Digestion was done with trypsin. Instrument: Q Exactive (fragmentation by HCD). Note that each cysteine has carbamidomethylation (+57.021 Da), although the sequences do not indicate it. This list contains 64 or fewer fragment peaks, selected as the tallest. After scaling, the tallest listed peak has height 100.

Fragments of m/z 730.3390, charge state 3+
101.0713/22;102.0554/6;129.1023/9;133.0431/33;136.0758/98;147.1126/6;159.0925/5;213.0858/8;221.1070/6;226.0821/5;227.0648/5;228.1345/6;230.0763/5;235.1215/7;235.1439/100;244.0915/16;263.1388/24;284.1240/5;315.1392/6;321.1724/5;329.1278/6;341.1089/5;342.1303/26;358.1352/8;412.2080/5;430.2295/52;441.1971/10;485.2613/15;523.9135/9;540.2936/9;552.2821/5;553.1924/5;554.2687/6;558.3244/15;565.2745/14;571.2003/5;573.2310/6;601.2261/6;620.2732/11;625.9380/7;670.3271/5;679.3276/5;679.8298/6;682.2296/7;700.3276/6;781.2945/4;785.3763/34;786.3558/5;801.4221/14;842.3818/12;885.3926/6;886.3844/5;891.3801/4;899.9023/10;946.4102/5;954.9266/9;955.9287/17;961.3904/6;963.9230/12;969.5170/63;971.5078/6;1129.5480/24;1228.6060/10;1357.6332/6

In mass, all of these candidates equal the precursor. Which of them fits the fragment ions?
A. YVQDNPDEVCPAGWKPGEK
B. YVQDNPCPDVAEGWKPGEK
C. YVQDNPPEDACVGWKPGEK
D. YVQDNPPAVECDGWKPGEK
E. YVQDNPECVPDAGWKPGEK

It's A: YVQDNPDEVCPAGWKPGEK. The b and y ions that match come to 18 for A, 10 for B, 10 for C, 11 for D and 10 for E.

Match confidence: 0.99
Fragment ions: 147.1126 y1 | 430.2295 y4 | 558.3244 y5 | 801.4221 y7 | 969.5170 y9 | 485.2613 y9²⁺ | 1129.5480 y10 | 565.2745 y10²⁺ | 1228.6060 y11 | 1357.6332 y12 | 679.3276 y12²⁺ | 785.3763 y14²⁺ | 842.3818 y15²⁺ | 899.9023 y16²⁺ | 963.9230 y17²⁺ | 263.1388 b2 | 620.2732 b5 | 961.3904 b8 | 129.1023 y1-H2O | 670.3271 y12-H2O²⁺ | 891.3801 y16-NH3²⁺ | 954.9266 y17-H2O²⁺ | 235.1439 a2 | 213.0858 int. PD | 228.1345 int. VQ | 230.0763 int. DN | 244.0915 int. QD | 284.1240 int. PGE | 329.1278 int. CPA | 342.1303 int. PDE | 358.1352 int. QDN | 441.1971 int. PDEV | 540.2936 int. PAGWK | 601.2261 int. PDEVC | 101.0713 imm. Q | 102.0554 imm. E | 133.0431 imm. C(cam) | 136.0758 imm. Y | 159.0925 imm. W | 679.8298 y12²⁺ M+1